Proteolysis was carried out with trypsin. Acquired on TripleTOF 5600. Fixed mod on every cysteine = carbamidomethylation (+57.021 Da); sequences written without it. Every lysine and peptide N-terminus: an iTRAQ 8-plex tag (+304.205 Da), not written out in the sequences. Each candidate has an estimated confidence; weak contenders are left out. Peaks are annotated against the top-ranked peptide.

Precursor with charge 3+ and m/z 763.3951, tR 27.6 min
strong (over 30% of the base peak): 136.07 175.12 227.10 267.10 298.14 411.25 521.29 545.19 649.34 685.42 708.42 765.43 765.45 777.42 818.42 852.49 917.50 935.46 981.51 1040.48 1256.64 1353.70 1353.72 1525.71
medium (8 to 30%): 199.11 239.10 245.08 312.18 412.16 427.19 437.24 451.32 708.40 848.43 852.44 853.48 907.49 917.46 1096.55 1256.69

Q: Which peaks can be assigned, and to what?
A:
y1	175.12
internal-PPLE	437.24
b2	521.29
b3	649.34
b4	777.42
y7	818.42
b5	848.43
y8	917.46
b6	935.46
y11	1256.64
y12	1353.70

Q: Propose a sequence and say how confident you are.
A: SEQQASPPLEVSEEQVAR (firm)